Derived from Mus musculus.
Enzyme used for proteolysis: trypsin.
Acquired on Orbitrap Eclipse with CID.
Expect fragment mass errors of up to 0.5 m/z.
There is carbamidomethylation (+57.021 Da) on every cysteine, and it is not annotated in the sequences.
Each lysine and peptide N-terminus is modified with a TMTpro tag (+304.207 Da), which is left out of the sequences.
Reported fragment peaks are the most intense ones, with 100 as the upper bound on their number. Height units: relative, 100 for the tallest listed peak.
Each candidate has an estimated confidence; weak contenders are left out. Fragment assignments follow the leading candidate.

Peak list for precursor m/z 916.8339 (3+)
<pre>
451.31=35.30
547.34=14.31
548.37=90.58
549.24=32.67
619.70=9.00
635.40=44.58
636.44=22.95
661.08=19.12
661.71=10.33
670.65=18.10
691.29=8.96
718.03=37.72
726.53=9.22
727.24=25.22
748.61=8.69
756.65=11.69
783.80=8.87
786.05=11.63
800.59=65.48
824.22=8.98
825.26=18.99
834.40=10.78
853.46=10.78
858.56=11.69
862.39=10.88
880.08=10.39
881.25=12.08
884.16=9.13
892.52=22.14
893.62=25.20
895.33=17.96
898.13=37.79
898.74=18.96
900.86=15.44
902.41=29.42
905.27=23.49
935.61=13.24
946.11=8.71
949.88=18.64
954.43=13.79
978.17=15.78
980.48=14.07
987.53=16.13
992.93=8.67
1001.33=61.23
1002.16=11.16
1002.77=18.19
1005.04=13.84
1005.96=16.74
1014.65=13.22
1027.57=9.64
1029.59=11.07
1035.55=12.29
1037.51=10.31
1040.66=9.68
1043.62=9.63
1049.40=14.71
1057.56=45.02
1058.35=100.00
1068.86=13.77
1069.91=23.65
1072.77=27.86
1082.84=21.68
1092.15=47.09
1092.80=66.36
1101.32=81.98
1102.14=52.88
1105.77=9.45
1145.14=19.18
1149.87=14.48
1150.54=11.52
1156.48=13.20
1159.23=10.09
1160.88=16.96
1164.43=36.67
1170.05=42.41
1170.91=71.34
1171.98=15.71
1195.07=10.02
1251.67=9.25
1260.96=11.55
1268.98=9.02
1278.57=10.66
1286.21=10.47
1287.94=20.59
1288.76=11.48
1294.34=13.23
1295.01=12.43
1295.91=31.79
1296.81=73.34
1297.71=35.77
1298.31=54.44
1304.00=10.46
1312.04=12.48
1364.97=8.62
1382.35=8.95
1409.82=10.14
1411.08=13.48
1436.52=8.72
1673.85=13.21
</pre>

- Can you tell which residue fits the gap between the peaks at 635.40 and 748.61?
  Delta = 113.21; match: leucine or isoleucine (L/I) (residue mass 113.08).

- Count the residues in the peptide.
  Residue count: 19.

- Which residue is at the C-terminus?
  Lysine, i.e. K.

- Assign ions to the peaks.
  y2 548.37, b17++ 1101.32, y8 1296.81, b12++ 800.59, b15++ 1001.33, y17++ 1092.15, b16++ 1057.56, y3 635.40, b11-H2O++ 718.03, y8 M+1 1297.71, y1 451.31, y2 M+1 549.24, b13++ 893.62, y3 M+1 636.44, b7 987.53, b18++ 1149.87, y15++ 1035.55, y5 862.39, y9 1409.82, y4 748.61

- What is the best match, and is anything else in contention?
  FNGGGHINHTIFWTNLSPK (prob. 99%)

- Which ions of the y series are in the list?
  y1, y2, y3, y4, y5, y8, y9, y15 and y17.